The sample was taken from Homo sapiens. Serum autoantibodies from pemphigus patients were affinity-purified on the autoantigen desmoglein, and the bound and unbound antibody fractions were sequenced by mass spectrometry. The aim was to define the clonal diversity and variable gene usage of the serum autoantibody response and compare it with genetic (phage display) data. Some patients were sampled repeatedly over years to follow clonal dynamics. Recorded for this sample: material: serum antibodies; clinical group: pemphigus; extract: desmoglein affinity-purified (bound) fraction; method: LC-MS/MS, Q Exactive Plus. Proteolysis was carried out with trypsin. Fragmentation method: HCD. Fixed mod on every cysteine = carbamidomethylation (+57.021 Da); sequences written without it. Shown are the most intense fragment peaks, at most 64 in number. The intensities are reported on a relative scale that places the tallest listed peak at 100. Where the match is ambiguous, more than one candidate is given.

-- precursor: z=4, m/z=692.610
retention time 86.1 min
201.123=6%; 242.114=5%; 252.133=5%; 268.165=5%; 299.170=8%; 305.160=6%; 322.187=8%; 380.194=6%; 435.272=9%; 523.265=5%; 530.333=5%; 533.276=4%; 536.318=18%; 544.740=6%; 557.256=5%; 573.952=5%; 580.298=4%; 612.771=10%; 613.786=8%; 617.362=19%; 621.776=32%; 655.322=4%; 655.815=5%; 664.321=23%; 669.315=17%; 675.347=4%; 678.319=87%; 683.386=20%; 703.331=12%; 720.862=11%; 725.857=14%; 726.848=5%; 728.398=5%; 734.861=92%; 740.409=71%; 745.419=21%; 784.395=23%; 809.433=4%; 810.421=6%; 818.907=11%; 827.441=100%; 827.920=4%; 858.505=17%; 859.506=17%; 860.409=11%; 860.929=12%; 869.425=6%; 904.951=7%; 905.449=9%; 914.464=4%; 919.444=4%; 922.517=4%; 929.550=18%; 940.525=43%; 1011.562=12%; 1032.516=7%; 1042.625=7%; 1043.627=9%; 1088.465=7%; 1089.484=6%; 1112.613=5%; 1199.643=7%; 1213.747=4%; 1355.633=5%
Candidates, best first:
- ELHWHPQCPGLLVSTALSGFTIFR with an M+1 precursor (confidence 90%)
Theoretical neutral mass: 2765.4112 Da | From protein: Glutamate-rich WD repeat-containing protein 1 (GRWD1, Q9BQ67) | Protein's organism: Homo sapiens | Stretches of unproven order: E1-H3, W4-H5, P6-C8, P9-G10, F23-R24
Assignments:
m/z 201.12: internal-LS
m/z 268.17: internal-PGL
m/z 305.16: y2-NH3
m/z 322.19: y2
m/z 380.19: b3
m/z 435.27: y3
m/z 523.27: b13+++
m/z 536.32: y4
m/z 544.74: b8++
m/z 612.77: b10-H2O++
m/z 621.78: b10++
m/z 669.32: b11-H2O++
m/z 678.32: b11++
m/z 683.39: y5
m/z 703.33: b5
m/z 725.86: b12-H2O++
m/z 734.86: b12++
m/z 740.41: y6
m/z 784.40: b13++
m/z 809.43: y7-H2O
m/z 810.42: y7-NH3
m/z 818.91: b14-H2O++
m/z 827.44: y7
m/z 869.43: b15-H2O++
m/z 904.95: b16-H2O++
m/z 905.45: b16-H2O++ iso1
m/z 922.52: y8-H2O
m/z 940.53: y8
m/z 1011.56: y9
m/z 1088.47: b8
m/z 1112.61: y10
m/z 1199.64: y11
m/z 1355.63: b11
Looks chimeric with: GLQYAAQEGLLALQSELLR (3+), giving b3 299.17, y4 530.33, y5 617.36, y6 745.42, y7 858.51, y9 1042.63